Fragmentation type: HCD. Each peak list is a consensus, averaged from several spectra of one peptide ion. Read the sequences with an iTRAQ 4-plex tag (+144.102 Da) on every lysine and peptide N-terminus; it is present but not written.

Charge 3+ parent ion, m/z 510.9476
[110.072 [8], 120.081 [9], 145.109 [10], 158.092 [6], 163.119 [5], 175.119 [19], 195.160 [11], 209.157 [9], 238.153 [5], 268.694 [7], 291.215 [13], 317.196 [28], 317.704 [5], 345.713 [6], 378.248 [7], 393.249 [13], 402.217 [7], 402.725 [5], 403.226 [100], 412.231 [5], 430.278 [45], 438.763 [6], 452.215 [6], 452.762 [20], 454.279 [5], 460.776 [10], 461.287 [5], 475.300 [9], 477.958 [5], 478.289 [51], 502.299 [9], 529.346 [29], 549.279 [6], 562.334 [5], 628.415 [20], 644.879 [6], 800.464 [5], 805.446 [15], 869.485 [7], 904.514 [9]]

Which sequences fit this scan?
KFS[Phospho]GDVVLAAR
Certainty: near certain

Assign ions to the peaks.
175.119 -> y1, 317.196 -> y3, 430.278 -> y4, 529.346 -> y5, 628.415 -> y6, 800.464 -> y8, 209.157 -> b1++, 452.215 -> b5++, 158.092 -> y1-NH3, 869.485 -> y9-H3PO4, 345.713 -> b4-H3PO4++, 805.446 -> b5-H3PO4, 403.226 -> b5-H3PO4++, 904.514 -> b6-H3PO4, 452.762 -> b6-H3PO4++, 502.299 -> b7-H3PO4++, 478.289 -> p-H3PO4+++, 120.081 -> imm(F), 145.109 -> whole tag